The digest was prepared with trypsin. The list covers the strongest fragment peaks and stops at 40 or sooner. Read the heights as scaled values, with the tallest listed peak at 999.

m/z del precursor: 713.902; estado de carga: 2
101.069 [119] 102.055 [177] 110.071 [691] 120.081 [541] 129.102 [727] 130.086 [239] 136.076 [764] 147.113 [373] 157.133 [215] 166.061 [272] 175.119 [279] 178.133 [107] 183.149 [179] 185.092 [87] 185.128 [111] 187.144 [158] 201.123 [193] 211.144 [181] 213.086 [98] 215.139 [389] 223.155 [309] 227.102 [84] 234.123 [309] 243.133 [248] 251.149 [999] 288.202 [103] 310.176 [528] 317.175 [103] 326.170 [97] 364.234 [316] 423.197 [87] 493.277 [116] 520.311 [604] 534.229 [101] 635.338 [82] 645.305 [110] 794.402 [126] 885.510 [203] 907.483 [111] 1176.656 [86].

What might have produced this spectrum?
LHLEVTVDPIYK, probability 99%

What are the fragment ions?
| m/z | ion |
|---|---|
| 147.11 | y1 |
| 310.18 | y2 |
| 520.31 | y4 |
| 635.34 | y5 |
| 1176.66 | y10 |
| 251.15 | b2 |
| 364.23 | b3 |
| 493.28 | b4 |
| 907.48 | b8 |
| 129.10 | y1-H2O |
| 130.09 | y1-NH3 |
| 223.16 | a2 |
| 183.15 | int. PI-CO |
| 185.09 | int. DP-CO |
| 201.12 | int. VT |
| 211.14 | int. PI |
| 213.09 | int. DP |
| 215.14 | int. LE-CO |
| 243.13 | int. LE |
| 326.17 | int. DPI |
| 102.06 | E immonium |
| 110.07 | H immonium |
| 136.08 | Y immonium |

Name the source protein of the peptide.
Putative heat shock protein (G4V8X9), residues 390 to 401.

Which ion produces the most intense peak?
For m/z 251.149, the assignment is b2: the first 2 residues (LH), charge 1+.

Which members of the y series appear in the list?
y1, y2, y4, y5 and y10.

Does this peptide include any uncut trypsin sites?
No, none.